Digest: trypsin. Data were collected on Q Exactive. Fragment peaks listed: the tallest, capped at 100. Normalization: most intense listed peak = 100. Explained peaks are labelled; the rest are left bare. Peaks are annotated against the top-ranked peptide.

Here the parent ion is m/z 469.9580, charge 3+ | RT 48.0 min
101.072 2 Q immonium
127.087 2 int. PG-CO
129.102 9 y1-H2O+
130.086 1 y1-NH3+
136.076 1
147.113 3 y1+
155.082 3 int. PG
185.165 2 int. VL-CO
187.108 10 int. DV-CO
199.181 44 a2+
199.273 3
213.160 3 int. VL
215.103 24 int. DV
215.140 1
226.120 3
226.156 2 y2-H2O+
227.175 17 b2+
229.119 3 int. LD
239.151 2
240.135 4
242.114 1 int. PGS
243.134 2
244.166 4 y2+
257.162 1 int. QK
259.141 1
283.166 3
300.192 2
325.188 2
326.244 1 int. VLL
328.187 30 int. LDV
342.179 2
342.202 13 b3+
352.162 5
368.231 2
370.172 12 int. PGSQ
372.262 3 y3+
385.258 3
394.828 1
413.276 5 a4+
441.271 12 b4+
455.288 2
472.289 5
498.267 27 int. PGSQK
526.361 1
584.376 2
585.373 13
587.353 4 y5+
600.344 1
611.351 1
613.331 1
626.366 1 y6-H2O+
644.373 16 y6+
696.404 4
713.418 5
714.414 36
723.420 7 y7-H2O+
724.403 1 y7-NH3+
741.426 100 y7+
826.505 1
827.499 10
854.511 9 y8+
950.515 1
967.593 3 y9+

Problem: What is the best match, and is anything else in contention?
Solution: LLDVLLPGSQKPK
Confidence: confident, 99%